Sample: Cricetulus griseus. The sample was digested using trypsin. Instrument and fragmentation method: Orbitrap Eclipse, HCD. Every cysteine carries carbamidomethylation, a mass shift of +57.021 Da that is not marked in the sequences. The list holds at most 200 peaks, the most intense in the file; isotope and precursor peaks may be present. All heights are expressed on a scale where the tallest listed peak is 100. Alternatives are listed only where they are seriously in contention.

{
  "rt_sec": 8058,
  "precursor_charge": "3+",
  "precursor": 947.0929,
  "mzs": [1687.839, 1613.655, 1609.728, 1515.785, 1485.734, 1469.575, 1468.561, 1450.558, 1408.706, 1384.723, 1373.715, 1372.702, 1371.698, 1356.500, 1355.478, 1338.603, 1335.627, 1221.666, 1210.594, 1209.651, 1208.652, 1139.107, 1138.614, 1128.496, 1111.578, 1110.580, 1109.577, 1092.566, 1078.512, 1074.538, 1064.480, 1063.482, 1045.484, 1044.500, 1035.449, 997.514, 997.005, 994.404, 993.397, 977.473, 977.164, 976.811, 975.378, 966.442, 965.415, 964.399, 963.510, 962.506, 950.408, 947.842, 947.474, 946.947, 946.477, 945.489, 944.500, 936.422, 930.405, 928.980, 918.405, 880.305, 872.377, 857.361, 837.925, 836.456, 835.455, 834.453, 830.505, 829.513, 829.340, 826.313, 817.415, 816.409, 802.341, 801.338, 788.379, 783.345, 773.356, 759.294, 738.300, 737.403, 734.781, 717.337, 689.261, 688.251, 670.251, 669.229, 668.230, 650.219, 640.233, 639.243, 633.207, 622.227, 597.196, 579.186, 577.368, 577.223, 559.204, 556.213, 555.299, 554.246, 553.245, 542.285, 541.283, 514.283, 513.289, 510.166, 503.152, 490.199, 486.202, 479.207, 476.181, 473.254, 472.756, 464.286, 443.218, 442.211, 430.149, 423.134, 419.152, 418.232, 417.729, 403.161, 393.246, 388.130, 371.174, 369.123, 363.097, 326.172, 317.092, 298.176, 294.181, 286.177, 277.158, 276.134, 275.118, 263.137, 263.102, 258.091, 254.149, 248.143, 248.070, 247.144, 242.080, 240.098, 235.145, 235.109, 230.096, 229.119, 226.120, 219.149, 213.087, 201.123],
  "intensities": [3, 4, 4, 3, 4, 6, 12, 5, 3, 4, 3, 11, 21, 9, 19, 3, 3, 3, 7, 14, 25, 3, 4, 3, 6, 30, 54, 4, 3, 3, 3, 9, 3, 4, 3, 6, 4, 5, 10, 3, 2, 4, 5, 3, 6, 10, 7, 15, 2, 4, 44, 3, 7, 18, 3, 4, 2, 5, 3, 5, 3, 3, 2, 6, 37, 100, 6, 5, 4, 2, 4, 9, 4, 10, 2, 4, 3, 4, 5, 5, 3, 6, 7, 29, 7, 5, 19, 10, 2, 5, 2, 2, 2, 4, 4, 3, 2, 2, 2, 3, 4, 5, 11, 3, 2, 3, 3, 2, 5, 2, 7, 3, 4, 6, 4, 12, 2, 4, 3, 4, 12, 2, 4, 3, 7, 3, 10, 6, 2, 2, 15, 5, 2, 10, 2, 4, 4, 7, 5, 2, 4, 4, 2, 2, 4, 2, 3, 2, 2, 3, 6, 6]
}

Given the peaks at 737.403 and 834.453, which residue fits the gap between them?
Observed 97.050, residue mass 97.053, matched to proline (P).

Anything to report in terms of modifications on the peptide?
Nope.

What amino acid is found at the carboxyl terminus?
Lysine, K.

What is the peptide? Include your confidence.
FDCSSAPDICSDLYVFQPCLAVFK
Estimated probability: 99%

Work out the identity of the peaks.
294.181 → y2
393.246 → y3
464.286 → y4
577.368 → y5
737.403 → y6
834.453 → y7
417.729 → y7 2+
962.506 → y8
1109.577 → y9
555.299 → y9 2+
1208.652 → y10
1371.698 → y11
263.102 → b2
423.134 → b3
510.166 → b4
597.196 → b5
668.230 → b6
880.305 → b8
993.397 → b9
1355.478 → b12
1468.561 → b13
277.158 → y2-NH3
945.489 → y8-NH3
1092.566 → y9-NH3
579.186 → b5-H2O
650.219 → b6-H2O
975.378 → b9-H2O
1450.558 → b13-H2O
1613.655 → b14-H2O
235.109 → a2
201.123 → internal DI-CO
213.087 → internal PD
219.149 → internal VF-CO
226.120 → internal QP
229.119 → internal DI
230.096 → internal PC-CO
235.145 → internal YV-CO
247.144 → internal VF
248.070 → internal CS
258.091 → internal PC
263.137 → internal YV
276.134 → internal FQ
326.172 → internal PDI
363.097 → internal DCS
371.174 → internal PCL
442.211 → internal PCLA
476.181 → internal DICS
486.202 → internal PDIC
541.283 → internal PCLAV
418.232 → y7 2+ 13C
443.218 → internal PCLA 13C
542.285 → internal PCLAV 13C
669.229 → b6 13C
835.455 → y7 13C
836.456 → y7 13C2
963.510 → y8 13C
994.404 → b9 13C
1110.580 → y9 13C
1111.578 → y9 13C2
1209.651 → y10 13C
1372.702 → y11 13C
1373.715 → y11 13C2
1469.575 → b13 13C

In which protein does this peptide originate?
DnaJ homolog subfamily C member 10 (H671_6g15452, A0A061HZF8), residues 401 to 424 (shared; other genes: 1).

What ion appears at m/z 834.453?
The peak at m/z 834.453 is assigned to y7, which represents the last 7 residues (PCLAVFK), charge 1+.

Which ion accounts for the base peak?
m/z 834.453: y7, the last 7 residues (PCLAVFK), charge 1+.